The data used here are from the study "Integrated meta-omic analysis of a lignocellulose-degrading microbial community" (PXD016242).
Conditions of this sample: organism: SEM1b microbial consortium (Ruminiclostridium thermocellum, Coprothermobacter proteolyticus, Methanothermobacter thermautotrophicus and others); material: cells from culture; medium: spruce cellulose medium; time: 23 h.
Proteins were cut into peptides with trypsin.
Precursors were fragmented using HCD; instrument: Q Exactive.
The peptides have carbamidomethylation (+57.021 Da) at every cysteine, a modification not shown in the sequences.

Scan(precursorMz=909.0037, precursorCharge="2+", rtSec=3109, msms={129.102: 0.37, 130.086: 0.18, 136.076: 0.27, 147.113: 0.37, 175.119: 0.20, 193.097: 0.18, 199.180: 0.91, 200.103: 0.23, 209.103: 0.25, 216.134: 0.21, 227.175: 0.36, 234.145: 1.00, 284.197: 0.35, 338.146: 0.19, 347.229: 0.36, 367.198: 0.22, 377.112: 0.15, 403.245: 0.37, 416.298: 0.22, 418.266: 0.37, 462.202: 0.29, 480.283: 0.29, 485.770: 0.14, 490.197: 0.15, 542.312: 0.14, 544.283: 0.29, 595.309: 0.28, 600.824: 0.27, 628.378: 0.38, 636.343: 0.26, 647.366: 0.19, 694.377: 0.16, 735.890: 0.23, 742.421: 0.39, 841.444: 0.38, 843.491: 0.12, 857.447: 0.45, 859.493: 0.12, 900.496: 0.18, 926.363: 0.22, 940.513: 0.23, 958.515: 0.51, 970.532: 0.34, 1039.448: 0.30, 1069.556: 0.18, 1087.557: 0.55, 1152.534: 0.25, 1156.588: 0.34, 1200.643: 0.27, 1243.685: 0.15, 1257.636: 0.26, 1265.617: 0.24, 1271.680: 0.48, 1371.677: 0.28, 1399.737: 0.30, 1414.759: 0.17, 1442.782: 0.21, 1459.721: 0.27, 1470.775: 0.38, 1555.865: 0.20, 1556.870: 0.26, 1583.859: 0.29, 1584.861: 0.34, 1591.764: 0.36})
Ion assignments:
* 234.145 = y2
* 1087.557 = b9
* 958.515 = b8
* 1271.680 = b11
* 1470.775 = b13
* 129.102 = y1-H2O
* 403.245 = b3
* 418.266 = y4
* 147.113 = y1
* 347.229 = y3
* 1584.861 = b14 isotope
* 1399.737 = b12
* 1583.859 = b14
* 544.283 = b9++
* 1200.643 = b10
* 600.824 = b10++
* 636.343 = b11++
* 1556.870 = a14 isotope
* 940.513 = b8-H2O
* 735.890 = b13++
* 200.103 = internal-AQ
* 216.134 = y2-H2O
* 1442.782 = a13
* 1555.865 = a14
* 647.366 = b5
* 1069.556 = b9-H2O
* 130.086 = y1-NH3
* 900.496 = parent-NH3++
* 1414.759 = y13
* 1243.685 = a11
* 843.491 = b7
* 859.493 = y8
Interpretation: VFRPFPVDELAQALSK, probability 99%
Mods: none | Calculated monoisotopic mass: 1815.9883 Da | Precursor mass error: +2.5 ppm | Share of listed intensity explained: 51% | Cleavages seen: 11 of 15 | Species: Acetivibrio thermocellus | Order not shown by the fragments: V1-R3, P4-F5, P6-V7